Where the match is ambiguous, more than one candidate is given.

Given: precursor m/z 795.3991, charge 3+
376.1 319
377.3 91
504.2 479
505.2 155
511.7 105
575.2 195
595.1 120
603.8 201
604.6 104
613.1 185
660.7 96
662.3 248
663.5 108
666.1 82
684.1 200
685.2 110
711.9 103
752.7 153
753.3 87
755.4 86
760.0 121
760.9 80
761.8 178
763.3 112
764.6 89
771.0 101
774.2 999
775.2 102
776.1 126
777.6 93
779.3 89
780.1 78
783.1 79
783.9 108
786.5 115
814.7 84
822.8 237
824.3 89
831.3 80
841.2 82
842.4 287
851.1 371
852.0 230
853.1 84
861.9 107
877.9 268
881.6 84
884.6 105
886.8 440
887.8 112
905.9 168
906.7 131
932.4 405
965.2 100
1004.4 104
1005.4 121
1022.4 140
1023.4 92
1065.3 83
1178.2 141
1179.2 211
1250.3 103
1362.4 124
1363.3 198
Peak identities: 376.1 [y1 +K[TMT6plex]]; 504.2 [y2 +Q]; 575.2 [y3 +A]; 662.3 [y4 +S]; 1022.4 [y8]; 511.7 [y8++]; 603.8 [y10++ +AI]; 774.2 [y13++ +NLI]; 851.1 [y15++ +GP]; 886.8 [y16++ +A]; 613.1 [b5]; 684.1 [b6 +A]; 1065.3 [b10]; 861.9 [b17++]; 1004.4 [y8-H2O]; 595.1 [b5-H2O]; 666.1 [b6-H2O]; 1005.4 [y8-NH3 or b20++]; 505.2 [y2 13C]; 685.2 [b6 13C]; 1023.4 [y8 13C]
Candidate: SFC[Carbamidomethyl]SMAGPNLIAIGSSESAQK[TMT6plex]
Est. probability: 99%
Alternatives: -
Modified residues: carbamidomethylation on C3 and a TMT 6/10/11-plex tag on K21
Calculated monoisotopic mass: 2383.1715 Da
Precursor mass error: +1.7 ppm
Share of listed intensity explained: 46%
Cleavages seen: 10 of 20
Observed mass: 2383.175 Da
Order taken from the database: S1-M5, G7-P8, N9-L10, A12-I13, G14-E17

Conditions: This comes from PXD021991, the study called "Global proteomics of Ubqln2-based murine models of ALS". Species in the dataset: Homo sapiens and Mus musculus. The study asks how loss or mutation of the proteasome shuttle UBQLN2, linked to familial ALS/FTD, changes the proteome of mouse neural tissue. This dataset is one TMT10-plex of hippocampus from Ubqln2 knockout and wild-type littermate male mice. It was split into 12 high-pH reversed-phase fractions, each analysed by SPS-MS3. The protein sample was treated with trypsin for digestion. Which fragmentation method? CID. Fragments were measured at unit resolution, so match them within 0.5 m/z.